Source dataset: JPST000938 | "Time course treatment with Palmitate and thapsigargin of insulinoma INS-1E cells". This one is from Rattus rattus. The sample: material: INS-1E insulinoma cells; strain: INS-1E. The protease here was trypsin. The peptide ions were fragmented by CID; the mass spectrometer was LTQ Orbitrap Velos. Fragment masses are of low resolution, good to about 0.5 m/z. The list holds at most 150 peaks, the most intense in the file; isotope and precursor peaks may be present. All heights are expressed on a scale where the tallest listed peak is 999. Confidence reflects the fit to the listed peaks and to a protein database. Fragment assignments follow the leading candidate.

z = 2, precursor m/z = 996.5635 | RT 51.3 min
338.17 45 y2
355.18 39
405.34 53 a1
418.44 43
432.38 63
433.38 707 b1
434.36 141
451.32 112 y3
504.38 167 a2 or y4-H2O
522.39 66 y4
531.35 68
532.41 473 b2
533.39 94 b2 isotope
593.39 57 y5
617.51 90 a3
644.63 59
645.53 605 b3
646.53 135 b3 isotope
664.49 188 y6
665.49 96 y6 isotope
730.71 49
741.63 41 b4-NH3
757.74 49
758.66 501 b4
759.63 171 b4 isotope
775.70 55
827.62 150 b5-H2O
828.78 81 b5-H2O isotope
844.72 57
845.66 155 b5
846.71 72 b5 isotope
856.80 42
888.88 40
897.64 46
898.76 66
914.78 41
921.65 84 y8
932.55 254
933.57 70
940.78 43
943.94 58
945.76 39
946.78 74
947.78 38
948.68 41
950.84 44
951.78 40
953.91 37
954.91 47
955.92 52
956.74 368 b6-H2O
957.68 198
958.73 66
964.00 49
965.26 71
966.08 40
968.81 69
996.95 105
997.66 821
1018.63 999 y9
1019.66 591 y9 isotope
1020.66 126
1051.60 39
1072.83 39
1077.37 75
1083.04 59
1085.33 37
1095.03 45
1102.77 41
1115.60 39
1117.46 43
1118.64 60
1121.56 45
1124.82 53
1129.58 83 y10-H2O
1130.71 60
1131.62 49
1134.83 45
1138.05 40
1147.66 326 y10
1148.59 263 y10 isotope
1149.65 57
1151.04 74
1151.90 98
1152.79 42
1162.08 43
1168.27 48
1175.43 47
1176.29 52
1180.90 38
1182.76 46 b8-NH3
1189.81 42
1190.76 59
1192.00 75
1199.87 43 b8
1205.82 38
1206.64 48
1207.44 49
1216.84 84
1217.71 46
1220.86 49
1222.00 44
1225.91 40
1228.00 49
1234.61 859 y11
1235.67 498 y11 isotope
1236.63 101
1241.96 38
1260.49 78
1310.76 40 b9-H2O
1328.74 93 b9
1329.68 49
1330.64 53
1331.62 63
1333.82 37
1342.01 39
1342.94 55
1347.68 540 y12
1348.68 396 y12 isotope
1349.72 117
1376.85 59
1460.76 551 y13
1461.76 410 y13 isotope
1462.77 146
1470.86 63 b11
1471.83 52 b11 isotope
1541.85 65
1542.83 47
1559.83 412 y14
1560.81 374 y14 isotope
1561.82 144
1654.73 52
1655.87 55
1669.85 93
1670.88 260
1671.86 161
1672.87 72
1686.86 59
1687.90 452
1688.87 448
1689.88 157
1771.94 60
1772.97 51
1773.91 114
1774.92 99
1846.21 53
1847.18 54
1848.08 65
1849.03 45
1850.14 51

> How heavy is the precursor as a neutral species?
1991.112 Da, i.e. (m/z − 1.00728) × 2.

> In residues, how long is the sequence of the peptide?
A total of 15 residues.

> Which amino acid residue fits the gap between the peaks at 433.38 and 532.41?
The difference is 99.03, which corresponds to valine (V), residue mass 99.07.

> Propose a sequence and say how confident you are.
[+304.2054]-QVLLSEPQEAAALYR - 0.90

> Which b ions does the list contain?
b1, b2, b3, b4, b5, b8, b9 and b11.

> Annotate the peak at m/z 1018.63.
m/z: 1018.63 | Ion: y9 | Description: the last 9 residues (PQEAAALYR), charge 1+

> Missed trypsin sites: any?
There are none.